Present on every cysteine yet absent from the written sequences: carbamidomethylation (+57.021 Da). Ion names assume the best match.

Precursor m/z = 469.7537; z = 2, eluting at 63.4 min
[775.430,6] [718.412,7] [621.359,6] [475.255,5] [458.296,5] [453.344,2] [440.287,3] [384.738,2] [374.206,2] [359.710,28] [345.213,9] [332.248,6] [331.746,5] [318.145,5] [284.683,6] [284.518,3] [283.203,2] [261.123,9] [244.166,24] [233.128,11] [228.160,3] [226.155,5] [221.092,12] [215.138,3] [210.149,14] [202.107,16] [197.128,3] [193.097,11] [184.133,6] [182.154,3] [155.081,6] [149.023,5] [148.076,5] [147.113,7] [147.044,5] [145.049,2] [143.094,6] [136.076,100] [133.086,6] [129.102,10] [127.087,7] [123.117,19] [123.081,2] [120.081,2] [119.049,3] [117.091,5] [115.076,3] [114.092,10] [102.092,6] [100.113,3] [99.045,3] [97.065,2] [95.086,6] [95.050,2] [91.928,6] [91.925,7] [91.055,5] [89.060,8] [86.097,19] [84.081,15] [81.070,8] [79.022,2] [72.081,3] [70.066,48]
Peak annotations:
147.11  y1+ +K
244.17  y2+ +P
345.21  y3+ +T
458.30  y4+ +L
621.36  y5+ +Y
718.41  y6+ +P
359.71  y6++
775.43  y7+ +G
221.09  b2+ +YG
318.15  b3+ +P
129.10  y1-H2O+
226.16  y2-H2O+
440.29  y4-H2O+
193.10  a2+
127.09  int(GP-CO)
155.08  int(GP)
197.13  int(LT-H2O)
215.14  int(LT)
233.13  int(PY-CO)
261.12  int(PY)
374.21  int(PYL)
475.26  int(PYLT)
70.07  imm. P
84.08  imm. K-NH3
86.10  imm. L/I
136.08  imm. Y
Call: YGPYLTPK 99%
Calculated monoisotopic mass: 937.4909 Da | Intensity explained: 65% | Species: Acetivibrio thermocellus | Measured neutral mass: 937.493 Da

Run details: Sample details: organism: SEM1b microbial consortium (Ruminiclostridium thermocellum, Coprothermobacter proteolyticus, Methanothermobacter thermautotrophicus and others); material: cells from culture; medium: spruce cellulose medium; time: 13 h. For digestion, trypsin was used. Spectra were acquired by HCD fragmentation; the instrument was Q Exactive.